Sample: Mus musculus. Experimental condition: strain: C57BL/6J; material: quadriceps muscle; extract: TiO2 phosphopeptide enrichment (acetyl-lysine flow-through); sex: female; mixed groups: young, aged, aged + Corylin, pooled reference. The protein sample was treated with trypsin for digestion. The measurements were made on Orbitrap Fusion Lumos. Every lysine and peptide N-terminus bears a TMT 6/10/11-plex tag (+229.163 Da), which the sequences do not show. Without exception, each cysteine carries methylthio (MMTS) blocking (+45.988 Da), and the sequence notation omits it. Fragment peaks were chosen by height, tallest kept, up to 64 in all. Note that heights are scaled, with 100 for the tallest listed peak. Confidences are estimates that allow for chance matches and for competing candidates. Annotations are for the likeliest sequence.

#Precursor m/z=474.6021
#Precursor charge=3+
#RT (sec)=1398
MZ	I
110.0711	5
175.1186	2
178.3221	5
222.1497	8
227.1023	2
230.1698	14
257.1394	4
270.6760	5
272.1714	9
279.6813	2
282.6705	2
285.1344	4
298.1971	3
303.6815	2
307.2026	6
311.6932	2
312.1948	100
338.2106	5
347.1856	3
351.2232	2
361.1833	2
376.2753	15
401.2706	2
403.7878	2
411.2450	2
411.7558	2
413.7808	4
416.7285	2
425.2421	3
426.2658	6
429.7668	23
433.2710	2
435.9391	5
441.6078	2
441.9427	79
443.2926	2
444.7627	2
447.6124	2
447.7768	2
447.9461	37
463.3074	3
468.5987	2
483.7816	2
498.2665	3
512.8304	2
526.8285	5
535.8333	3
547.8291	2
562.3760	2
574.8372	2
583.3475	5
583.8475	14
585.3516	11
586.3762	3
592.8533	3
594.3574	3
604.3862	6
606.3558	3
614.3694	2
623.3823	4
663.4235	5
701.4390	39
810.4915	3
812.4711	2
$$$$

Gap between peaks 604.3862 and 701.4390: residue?
Subtraction gives 97.0528, which matches the residue mass of proline (P) (97.0528).

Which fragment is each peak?
222.1497: b2++ | 227.1023: PE internal | 230.1698: intact tag | 270.6760: b3++ | 312.1948: b4-H3PO4++ | 351.2232: y4++ | 361.1833: b4++ | 376.2753: y1 | 425.2421: b6-H3PO4++ | 426.2658: b2-NH3 | 441.9427: p-H3PO4+++ | 443.2926: b2 | 468.5987: p-H2O+++ | 586.3762: y3-H2O | 604.3862: y3 | 623.3823: b4-H3PO4 | 701.4390: y4

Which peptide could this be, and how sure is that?
1. GRPT(+79.97)PEVK (98%)